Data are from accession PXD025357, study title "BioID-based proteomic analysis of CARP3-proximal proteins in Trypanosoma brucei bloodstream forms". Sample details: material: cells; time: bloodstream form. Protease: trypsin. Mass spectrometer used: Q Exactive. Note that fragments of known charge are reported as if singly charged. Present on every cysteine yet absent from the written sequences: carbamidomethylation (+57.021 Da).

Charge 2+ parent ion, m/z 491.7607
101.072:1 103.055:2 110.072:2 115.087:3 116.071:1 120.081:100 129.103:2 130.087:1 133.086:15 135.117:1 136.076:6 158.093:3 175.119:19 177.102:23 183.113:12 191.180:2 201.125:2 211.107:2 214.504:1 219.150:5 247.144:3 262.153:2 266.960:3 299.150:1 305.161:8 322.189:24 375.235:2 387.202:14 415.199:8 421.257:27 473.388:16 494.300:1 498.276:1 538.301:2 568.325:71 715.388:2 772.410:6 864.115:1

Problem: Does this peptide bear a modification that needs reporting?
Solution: Yes, the peptide bears cyclisation to pyroglutamate on the N-terminus.

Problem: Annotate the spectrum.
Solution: 175.12 is y1; 322.19 is y2; 421.26 is y3; 568.33 is y4; 715.39 is y5; 772.41 is y6; 211.11 is b2; 415.20 is b4; 158.09 is y1-17; 305.16 is y2-17; 183.11 is a2; 387.20 is a4; 219.15 is internal FV-28; 247.14 is internal FV; 101.07 is immonium Q; 120.08 is immonium F

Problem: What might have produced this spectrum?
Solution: [Gln->pyro-Glu]-QVGFFVFR
Assignment confidence: 99%

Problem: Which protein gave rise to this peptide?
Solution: Calpain, putative (Tb10.70.5950, Q38C53), residues 222 to 229.

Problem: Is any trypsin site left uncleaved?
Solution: Zero.

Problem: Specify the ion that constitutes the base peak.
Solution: The peak at m/z 120.081 is immonium F: the immonium ion of phenylalanine.